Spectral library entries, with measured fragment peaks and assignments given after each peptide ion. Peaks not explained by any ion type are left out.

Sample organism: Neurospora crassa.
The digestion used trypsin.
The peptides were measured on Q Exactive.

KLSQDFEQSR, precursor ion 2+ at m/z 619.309
101.07 (6) "immonium Q"
101.11 (25) "a1"
102.06 (8) "immonium E"
112.09 (16) "immonium R-NH3"
120.08 (8) "immonium F"
158.09 (17) "y1-NH3"
175.12 (100) "y1"
224.18 (9) "b2-H2O"
225.16 (6) "b2-NH3"
242.19 (15) "b2"
666.32 (38) "y5"
781.35 (23) "y6"
909.41 (6) "y7"
996.44 (81) "y8"
1109.52 (48) "y9"
Est. probability: 0.99

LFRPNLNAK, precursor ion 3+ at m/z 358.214
112.09 (4) "immonium R-NH3"
120.08 (81) "immonium F"
129.10 (100) "y1-H2O"
130.09 (68) "y1-NH3"
147.11 (81) "y1"
200.14 (16) "y2-H2O"
201.12 (15) "y2-NH3"
218.15 (44) "y2"
233.16 (8) "a2"
315.17 (7) "y3-NH3"
325.19 (7) "int(PNL)"
332.19 (9) "y3"
406.74 (25) "y7 2+"
439.23 (19) "int(PNLN)"
471.76 (9) "y8-NH3 2+"
480.27 (46) "y8 2+"
515.27 (40) "int(FRPN)"
559.32 (5) "y5"
600.36 (41) "a5"
628.35 (49) "b5"
656.37 (17) "y6"
Est. probability: 0.99

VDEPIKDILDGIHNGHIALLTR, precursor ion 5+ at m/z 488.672
102.06 (11) "immonium E"
110.07 (67) "immonium H"
157.13 (15) "int(IA-CO)"
175.12 (36) "y1"
183.15 (51) "int(PI-CO)"
185.13 (12) "int(IA)"
187.11 (20) "a2"
187.14 (10) "int(LT-CO)"
201.12 (33) "int(DI-CO)"
211.14 (12) "int(PI)"
215.10 (27) "b2"
215.14 (10) "int(LT)"
217.08 (51) "int(DE-CO)"
229.12 (11) "int(DI)"
245.08 (23) "int(DE)"
252.11 (10) "int(HN)"
259.14 (13) "y2-NH3"
276.17 (13) "y2"
342.13 (9) "int(DEP)"
389.25 (30) "y3"
454.26 (10) "int(PIKD)"
470.30 (9) "int(IKDI)"
502.33 (73) "y4"
566.32 (36) "y10 2+"
573.37 (100) "y5"
651.37 (22) "y12 2+"
686.46 (22) "y6"
708.89 (19) "y13 2+"
765.42 (8) "y14 2+"
880.53 (22) "y8"
994.57 (28) "y9"
1131.63 (5) "y10"
Est. probability: 0.99